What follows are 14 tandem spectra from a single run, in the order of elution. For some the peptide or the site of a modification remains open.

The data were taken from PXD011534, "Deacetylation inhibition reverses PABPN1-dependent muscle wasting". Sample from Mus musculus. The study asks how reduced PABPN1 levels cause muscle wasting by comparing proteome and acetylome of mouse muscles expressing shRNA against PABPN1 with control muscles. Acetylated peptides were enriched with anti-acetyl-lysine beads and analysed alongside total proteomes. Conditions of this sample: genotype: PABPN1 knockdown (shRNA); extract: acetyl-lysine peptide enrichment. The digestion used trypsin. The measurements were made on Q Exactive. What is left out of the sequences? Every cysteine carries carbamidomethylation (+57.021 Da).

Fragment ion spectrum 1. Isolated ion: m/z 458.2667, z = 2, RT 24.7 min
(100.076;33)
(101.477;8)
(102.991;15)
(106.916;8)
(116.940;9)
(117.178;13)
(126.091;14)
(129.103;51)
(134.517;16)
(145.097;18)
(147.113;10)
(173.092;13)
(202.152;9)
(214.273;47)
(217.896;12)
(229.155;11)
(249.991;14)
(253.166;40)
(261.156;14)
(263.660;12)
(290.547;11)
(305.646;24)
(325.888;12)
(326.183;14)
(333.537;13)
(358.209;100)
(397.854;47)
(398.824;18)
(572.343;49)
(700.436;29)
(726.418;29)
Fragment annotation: [(126.091, "K(ac)-NH3 immonium"), (129.103, "y1-H2O"), (145.097, "a2"), (147.113, "y1"), (173.092, "b2"), (261.156, "y2"), (358.209, "y3"), (572.343, "y5")]
Top hit: ATK(ac)LTPNK isolated at M+1
Probability correct: 99%
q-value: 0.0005
Protein: Titin (Ttn, A2ASS6)
Residues: 15633-15640
Observed mass: 914.519 Da (M+1 peak)
Order taken from the database: A1-T2, L4-T5

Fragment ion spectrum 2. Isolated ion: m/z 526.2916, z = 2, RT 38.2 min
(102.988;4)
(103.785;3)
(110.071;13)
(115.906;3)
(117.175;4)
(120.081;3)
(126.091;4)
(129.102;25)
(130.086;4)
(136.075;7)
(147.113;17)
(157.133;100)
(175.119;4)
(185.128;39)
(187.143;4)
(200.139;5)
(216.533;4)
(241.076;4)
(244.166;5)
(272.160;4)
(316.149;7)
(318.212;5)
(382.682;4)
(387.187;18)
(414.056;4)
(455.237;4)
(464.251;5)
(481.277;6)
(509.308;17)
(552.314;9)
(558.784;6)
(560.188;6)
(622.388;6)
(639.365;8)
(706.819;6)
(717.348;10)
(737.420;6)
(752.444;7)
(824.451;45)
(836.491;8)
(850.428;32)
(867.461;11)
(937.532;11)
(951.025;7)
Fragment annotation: [(129.102, "y1-H2O"), (130.086, "y1-NH3"), (136.075, "Y immonium"), (147.113, "y1"), (157.133, "a2"), (185.128, "b2"), (244.166, "a3"), (272.160, "b3"), (316.149, "LSD internal"), (318.212, "y2"), (387.187, "b4"), (464.251, "y3-NH3"), (481.277, "y3"), (552.314, "y4"), (850.428, "y7-NH3"), (867.461, "y7")]
Top hit: ALSDIAYK(carb)K
Probability correct: 90%
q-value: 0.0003
Observed mass: 1050.569 Da
Order taken from the database: A1-L2

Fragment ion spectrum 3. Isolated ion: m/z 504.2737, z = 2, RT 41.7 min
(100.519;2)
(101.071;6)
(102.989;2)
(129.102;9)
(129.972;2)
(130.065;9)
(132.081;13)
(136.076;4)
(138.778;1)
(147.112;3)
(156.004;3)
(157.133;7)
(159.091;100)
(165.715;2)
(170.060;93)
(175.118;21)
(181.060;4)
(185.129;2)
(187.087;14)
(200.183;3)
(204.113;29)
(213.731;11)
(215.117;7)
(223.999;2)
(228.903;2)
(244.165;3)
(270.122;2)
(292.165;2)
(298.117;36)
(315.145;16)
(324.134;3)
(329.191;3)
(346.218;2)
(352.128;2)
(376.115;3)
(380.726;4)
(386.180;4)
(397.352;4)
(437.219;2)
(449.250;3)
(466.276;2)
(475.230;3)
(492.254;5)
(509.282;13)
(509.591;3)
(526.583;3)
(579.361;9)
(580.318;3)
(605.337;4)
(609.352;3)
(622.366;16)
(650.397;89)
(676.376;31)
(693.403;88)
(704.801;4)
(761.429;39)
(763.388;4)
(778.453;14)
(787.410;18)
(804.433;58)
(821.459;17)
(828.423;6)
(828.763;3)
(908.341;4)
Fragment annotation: [(101.071, "Q immonium"), (136.076, "Y immonium"), (157.133, "AI-CO internal"), (159.091, "W immonium"), (175.118, "y1"), (185.129, "AI internal"), (298.117, "b2-NH3"), (315.145, "b2"), (329.191, "y2-NH3"), (346.218, "y2"), (386.180, "b3"), (492.254, "y3-NH3"), (509.282, "y3"), (605.337, "y4-NH3"), (622.366, "y4"), (676.376, "y5-NH3"), (693.403, "y5"), (804.433, "y6-NH3"), (821.459, "y6")]
Top hit: WQAIYK(carb)R
Probability correct: 90%
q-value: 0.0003
Protein: Calpain small subunit 1 (Capns1, O88456)
Residues: 174-180
Observed mass: 1006.533 Da
Order taken from the database: none

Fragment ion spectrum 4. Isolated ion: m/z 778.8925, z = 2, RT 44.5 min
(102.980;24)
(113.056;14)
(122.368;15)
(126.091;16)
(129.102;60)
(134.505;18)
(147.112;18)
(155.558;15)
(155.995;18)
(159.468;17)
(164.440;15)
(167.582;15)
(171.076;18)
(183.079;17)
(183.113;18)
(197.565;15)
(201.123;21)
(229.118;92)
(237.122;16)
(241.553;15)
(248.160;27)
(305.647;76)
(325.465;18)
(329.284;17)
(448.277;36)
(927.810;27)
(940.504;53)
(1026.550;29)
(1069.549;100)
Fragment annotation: [(126.091, "K(ac)-NH3 immonium"), (129.102, "y1-H2O"), (147.112, "y1"), (201.123, "a2"), (229.118, "b2"), (248.160, "y2"), (448.277, "y4")]
Top hit: IDTSAESSK(ac)FSLTK isolated at M+1
Probability correct: 75%
Observed mass: 1555.770 Da (M+1 peak)

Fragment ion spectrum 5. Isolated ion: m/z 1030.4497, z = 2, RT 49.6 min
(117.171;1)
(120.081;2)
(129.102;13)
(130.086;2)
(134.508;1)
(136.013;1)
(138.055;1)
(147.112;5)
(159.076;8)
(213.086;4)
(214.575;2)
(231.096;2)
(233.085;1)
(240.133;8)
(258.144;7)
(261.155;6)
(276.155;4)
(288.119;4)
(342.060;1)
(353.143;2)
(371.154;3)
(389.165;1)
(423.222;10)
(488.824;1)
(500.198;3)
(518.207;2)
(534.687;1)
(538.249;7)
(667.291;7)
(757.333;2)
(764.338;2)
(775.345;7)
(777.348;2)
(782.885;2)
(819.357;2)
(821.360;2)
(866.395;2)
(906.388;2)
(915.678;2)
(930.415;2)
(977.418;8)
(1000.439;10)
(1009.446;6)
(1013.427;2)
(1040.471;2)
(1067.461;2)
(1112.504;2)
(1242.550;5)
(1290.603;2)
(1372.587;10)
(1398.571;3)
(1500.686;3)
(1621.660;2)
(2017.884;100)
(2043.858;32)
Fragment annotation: [(120.081, "F immonium"), (129.102, "y1-H2O"), (130.086, "y1-NH3"), (147.112, "y1"), (159.076, "b2"), (258.144, "y2-H2O"), (276.155, "y2"), (288.119, "b3"), (371.154, "b4-H2O"), (389.165, "b4"), (423.222, "y3"), (500.198, "b5-H2O"), (518.207, "b5"), (538.249, "y4"), (667.291, "y5"), (757.333, "b7-H2O"), (775.345, "b7"), (906.388, "b8"), (977.418, "b9")]
Top hit: SAETEKEMANMK(ac)EDFEK isolated at M+1
Probability correct: 95%
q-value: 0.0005
Protein: Myosin-4 (Myh4, Q5SX39)
Residues: 846-862
Observed mass: 2058.885 Da (M+1 peak)
Order taken from the database: S1-A2, K6-E7, N10-K12

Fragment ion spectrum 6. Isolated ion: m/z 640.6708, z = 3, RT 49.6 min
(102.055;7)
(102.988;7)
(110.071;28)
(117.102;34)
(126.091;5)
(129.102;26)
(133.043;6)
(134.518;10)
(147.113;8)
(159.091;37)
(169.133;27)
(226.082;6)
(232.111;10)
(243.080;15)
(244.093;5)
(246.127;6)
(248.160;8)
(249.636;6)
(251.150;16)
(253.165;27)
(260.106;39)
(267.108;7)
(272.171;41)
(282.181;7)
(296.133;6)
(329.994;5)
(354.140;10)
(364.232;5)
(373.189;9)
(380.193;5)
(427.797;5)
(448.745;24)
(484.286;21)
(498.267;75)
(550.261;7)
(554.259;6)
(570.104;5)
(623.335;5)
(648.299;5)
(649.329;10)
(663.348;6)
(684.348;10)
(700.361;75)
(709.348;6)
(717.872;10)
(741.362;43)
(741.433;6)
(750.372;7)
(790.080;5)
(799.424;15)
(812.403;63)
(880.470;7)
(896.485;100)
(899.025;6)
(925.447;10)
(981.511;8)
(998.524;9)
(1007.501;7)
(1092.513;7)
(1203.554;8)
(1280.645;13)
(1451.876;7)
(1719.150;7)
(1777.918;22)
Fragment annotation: [(102.055, "E immonium"), (110.071, "H immonium"), (126.091, "K(ac)-NH3 immonium"), (129.102, "y1-H2O"), (133.043, "C(cam) immonium"), (147.113, "y1"), (232.111, "a2"), (248.160, "y2"), (260.106, "b2"), (354.140, "SEH internal"), (364.232, "LLH internal"), (373.189, "b3"), (380.193, "LHE internal"), (448.745, "y8++"), (484.286, "y4"), (550.261, "PVSEH internal"), (623.335, "b5"), (649.329, "PVSEHV internal"), (700.361, "y6"), (799.424, "y7"), (896.485, "y8")]
Top hit: VCLLHEK(ac)TPVSEHVTK isolated at M+1
Probability correct: 99%
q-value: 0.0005
Protein: Albumin (Alb, P07724)
Residues: 484-499
Observed mass: 1918.991 Da (M+1 peak)
Order taken from the database: V1-C2, L4-H5, E6-T8, S11-E12, H13-V14

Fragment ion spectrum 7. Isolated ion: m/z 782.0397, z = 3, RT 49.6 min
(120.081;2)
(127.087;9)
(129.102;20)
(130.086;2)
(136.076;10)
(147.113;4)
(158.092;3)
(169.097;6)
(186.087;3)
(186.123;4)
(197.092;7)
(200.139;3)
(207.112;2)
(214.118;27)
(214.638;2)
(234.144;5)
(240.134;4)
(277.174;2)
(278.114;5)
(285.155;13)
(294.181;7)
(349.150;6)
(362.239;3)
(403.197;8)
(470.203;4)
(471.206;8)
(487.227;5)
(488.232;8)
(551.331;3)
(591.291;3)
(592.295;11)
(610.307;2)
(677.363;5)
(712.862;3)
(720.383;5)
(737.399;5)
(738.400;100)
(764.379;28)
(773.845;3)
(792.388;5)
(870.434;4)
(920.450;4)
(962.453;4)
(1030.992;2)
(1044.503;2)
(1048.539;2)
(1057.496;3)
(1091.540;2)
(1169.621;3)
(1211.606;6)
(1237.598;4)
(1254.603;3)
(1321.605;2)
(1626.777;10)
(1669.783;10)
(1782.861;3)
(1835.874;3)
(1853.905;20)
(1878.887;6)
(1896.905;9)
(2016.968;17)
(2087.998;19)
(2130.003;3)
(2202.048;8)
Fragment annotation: -
Top hit: no confident match
Observed mass: 2343.097 Da

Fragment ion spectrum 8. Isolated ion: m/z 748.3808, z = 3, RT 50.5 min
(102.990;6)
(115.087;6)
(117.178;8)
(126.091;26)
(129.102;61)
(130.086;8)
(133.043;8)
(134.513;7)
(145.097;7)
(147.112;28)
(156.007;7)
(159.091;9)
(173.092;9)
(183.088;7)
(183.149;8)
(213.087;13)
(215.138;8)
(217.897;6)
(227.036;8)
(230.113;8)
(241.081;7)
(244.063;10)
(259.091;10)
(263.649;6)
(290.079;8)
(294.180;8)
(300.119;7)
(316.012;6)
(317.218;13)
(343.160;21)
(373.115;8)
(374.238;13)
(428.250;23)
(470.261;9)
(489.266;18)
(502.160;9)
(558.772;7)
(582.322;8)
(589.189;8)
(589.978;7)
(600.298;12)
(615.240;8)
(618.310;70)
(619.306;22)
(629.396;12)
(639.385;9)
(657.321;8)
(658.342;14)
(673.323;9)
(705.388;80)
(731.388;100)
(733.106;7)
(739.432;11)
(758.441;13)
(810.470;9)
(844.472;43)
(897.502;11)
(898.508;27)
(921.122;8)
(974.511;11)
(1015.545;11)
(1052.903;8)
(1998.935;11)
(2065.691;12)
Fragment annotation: [(126.091, "K(ac)-NH3 immonium"), (129.102, "y1-H2O"), (130.086, "y1-NH3"), (133.043, "C(cam) immonium"), (147.112, "y1"), (300.119, "SPD internal"), (317.218, "y2"), (343.160, "DGK(ac) internal"), (373.115, "PDC internal"), (374.238, "y3"), (428.250, "b4"), (470.261, "PLTAS internal"), (489.266, "y4"), (502.160, "PDCE internal"), (600.298, "y5-H2O"), (615.240, "PDCEI internal"), (618.310, "y5"), (673.323, "y11++"), (731.388, "y6"), (739.432, "b7"), (810.470, "b8"), (844.472, "y7"), (897.502, "b9"), (898.508, "b9 13C")]
Top hit: LKGEPLTASPDCEIIEDGK(ac)K isolated at M+1
Probability correct: 99%
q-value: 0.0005
Protein: Titin (Ttn, A2ASS6)
Residues: 13574-13593
Observed mass: 2242.121 Da (M+1 peak)
Order taken from the database: L1-E4, P5-T7, P10-E13

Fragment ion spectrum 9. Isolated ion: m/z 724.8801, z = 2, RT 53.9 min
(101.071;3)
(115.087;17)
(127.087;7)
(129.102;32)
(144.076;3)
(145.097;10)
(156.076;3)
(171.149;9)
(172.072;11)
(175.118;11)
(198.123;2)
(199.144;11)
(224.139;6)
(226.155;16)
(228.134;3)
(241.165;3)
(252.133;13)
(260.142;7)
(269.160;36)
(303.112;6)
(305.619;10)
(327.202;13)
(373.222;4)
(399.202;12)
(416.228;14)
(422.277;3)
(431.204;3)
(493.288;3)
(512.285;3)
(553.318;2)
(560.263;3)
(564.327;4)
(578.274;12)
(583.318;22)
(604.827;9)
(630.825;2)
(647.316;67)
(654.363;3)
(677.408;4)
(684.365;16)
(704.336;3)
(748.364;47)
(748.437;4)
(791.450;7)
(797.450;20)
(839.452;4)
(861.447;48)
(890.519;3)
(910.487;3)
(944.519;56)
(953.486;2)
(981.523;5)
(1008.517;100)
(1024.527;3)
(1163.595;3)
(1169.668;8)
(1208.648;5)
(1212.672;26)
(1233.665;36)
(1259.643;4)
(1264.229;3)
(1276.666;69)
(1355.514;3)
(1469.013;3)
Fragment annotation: [(145.097, "a2"), (175.118, "y1"), (252.133, "b3-H2O"), (583.318, "y5-CH4SO"), (647.316, "y5"), (684.365, "y6-CH4SO"), (748.364, "y6"), (797.450, "y7-CH4SO"), (861.447, "y7"), (944.519, "y8-CH4SO"), (1008.517, "y8")]
Top hit: TAPK(ac)FLTPLM(ox)DR isolated at M+1
Probability correct: 50%
Competing matches: TAPK(ac)FLTP(ox)LMDR isolated at M+1 (prob. 5%)
The site of the modification is ambiguous.
Observed mass: 1447.746 Da (M+1 peak)

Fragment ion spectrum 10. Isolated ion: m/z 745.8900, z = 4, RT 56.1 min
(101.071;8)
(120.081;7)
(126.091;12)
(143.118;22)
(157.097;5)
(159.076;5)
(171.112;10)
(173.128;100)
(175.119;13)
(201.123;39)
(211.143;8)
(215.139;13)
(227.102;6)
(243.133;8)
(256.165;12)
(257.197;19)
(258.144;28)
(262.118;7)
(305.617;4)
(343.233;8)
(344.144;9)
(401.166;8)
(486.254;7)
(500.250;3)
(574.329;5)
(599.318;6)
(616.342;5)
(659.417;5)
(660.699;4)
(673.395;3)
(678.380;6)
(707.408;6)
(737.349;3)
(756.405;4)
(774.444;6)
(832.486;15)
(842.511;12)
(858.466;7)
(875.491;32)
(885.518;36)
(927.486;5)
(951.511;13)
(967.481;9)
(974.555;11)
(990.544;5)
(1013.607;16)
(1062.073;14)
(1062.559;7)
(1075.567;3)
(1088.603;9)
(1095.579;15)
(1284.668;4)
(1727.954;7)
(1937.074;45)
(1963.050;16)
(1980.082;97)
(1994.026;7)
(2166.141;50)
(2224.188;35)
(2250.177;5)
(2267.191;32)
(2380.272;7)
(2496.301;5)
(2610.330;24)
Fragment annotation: -
Top hit: no reliable match
Observed mass: 2979.531 Da

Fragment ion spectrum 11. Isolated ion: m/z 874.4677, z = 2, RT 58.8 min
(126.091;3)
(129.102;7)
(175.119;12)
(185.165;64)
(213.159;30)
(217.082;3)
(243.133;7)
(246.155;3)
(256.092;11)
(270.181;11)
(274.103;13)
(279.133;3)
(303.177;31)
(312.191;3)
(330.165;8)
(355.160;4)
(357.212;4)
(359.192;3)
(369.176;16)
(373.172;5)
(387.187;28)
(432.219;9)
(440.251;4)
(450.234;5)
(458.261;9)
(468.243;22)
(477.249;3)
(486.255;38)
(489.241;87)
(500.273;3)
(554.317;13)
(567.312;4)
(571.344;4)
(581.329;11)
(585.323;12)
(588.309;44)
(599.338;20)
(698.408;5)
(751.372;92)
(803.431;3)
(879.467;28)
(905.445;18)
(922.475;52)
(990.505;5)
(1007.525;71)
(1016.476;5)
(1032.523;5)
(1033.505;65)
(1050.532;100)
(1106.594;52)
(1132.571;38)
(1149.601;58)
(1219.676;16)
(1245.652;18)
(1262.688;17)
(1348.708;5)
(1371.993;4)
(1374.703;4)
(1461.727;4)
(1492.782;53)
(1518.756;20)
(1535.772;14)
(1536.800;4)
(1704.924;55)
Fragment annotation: [(175.119, "y1"), (185.165, "a2"), (213.159, "b2"), (217.082, "SE internal"), (243.133, "EL internal"), (246.155, "y2"), (256.092, "GSE-H2O internal"), (270.181, "b3"), (274.103, "GSE internal"), (303.177, "y3"), (330.165, "SEL internal"), (357.212, "b4"), (387.187, "IGSE internal"), (432.219, "y4"), (458.261, "a5"), (468.243, "b5-H2O"), (486.255, "b5"), (489.241, "y5"), (571.344, "a6"), (581.329, "b6-H2O"), (588.309, "y6"), (599.338, "b6"), (698.408, "b7"), (751.372, "y7"), (905.445, "y8-NH3"), (922.475, "y8"), (1032.523, "y9-H2O"), (1033.505, "y9-NH3"), (1050.532, "y9"), (1132.571, "y10-NH3"), (1149.601, "y10"), (1245.652, "y11-NH3"), (1262.688, "y11"), (1374.703, "y12-NH3"), (1461.727, "y13-NH3"), (1518.756, "y14-NH3"), (1535.772, "y14")]
Top hit: VIGSELVQK(carb)YVGEGAR
Probability correct: 90%
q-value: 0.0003
Protein: 26S proteasome regulatory subunit 7 (Psmc2, P46471)
Residues: 240-255
Observed mass: 1746.921 Da
Order taken from the database: V1-I2

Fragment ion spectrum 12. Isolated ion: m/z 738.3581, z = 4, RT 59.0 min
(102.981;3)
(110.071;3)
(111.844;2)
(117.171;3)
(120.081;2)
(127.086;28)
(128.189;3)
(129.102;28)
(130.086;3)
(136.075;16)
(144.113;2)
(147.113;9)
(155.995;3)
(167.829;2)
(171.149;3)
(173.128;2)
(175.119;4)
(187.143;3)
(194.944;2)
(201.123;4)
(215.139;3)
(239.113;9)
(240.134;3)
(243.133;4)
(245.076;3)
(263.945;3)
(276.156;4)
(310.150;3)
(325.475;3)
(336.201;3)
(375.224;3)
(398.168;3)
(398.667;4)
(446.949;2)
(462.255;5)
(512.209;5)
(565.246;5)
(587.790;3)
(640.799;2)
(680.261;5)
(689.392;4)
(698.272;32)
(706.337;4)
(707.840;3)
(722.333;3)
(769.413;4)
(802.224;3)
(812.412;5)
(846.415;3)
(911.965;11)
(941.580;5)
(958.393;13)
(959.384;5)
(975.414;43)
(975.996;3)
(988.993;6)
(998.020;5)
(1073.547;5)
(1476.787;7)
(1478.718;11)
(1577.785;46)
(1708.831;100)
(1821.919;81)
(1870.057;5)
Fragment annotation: [(110.071, "H immonium"), (129.102, "y1-H2O"), (130.086, "y1-NH3"), (136.075, "Y immonium"), (147.113, "y1"), (173.128, "LS-CO internal"), (201.123, "LS internal"), (239.113, "b2"), (245.076, "DE internal"), (276.156, "y2"), (310.150, "b3"), (375.224, "y3"), (398.168, "b8++"), (398.667, "b8++ 13C"), (462.255, "y4"), (512.209, "b5"), (680.261, "b7-H2O"), (698.272, "b7"), (846.415, "y15-NH3++"), (958.393, "b9"), (1478.718, "y13"), (1577.785, "y14"), (1708.831, "y15"), (1821.919, "y16")]
Top hit: THASDEGPYK(ac)LMVGRVETSCNLSVEK isolated at M+1
Probability correct: 99%
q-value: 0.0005
Protein: Titin (Ttn, A2ASS6)
Residues: 2513-2538
Observed mass: 2949.403 Da (M+1 peak)
Order taken from the database: T1-H2, S4-D5, E6-G7, G14-L22

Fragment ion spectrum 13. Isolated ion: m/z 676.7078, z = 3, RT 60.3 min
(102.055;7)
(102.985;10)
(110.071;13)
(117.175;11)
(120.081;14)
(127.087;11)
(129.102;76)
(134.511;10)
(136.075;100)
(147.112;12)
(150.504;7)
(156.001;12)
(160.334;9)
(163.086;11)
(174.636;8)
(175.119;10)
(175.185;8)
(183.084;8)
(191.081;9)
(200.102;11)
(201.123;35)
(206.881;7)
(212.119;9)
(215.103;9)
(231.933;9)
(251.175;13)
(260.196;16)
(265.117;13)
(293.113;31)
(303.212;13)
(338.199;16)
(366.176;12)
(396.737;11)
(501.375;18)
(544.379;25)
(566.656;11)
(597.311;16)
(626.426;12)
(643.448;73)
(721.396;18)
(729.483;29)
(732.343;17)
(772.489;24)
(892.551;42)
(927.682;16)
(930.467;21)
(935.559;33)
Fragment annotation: [(102.055, "a1"), (110.071, "H immonium"), (129.102, "y1-H2O"), (136.075, "Y immonium"), (147.112, "y1"), (201.123, "a2"), (215.103, "VD internal"), (260.196, "y2"), (265.117, "YE-CO internal"), (293.113, "YE internal"), (366.176, "b3"), (544.379, "y4"), (626.426, "y5-NH3"), (643.448, "y5"), (721.396, "b6"), (772.489, "y6"), (935.559, "y7")]
Top hit: EVHKQVVDSAYEVIK(carb)LK
Probability correct: 90%
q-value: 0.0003
Protein: L-lactate dehydrogenase A chain (Ldha, P06151)
Residues: 229-245
Observed mass: 2027.102 Da
Order taken from the database: E1-H3, K4-V6, V7-A10, I14-K15

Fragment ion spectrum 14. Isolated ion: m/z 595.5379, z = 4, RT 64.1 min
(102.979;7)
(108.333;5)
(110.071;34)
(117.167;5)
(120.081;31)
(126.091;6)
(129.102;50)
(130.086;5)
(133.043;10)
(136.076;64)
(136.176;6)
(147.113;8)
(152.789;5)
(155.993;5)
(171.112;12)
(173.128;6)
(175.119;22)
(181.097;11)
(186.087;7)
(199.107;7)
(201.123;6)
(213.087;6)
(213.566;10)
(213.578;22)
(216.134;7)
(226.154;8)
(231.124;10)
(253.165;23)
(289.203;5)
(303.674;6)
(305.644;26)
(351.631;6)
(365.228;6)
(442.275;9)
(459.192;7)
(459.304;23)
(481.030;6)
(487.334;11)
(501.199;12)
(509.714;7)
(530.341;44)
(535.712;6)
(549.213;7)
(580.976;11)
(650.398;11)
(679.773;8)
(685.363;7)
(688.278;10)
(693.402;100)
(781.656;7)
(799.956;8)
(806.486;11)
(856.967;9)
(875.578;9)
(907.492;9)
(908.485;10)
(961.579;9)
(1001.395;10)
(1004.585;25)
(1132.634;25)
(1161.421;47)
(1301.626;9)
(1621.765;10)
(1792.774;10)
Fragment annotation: [(110.071, "H immonium"), (133.043, "C(cam) immonium"), (136.076, "Y immonium"), (171.112, "TP-CO internal"), (175.119, "y1"), (181.097, "TP-H2O internal"), (199.107, "TP internal"), (442.275, "y3-NH3"), (459.192, "b11+++"), (459.304, "y3"), (501.199, "b8++"), (530.341, "y4"), (679.773, "b11-NH3++"), (688.278, "b11++"), (693.402, "y5"), (806.486, "y6"), (1001.395, "b8"), (1004.585, "y8"), (1161.421, "b9")]
Top hit: KHNNCM(ox)AECLTPTIYAK(carb)LR
Probability correct: 40%
Observed mass: 2378.122 Da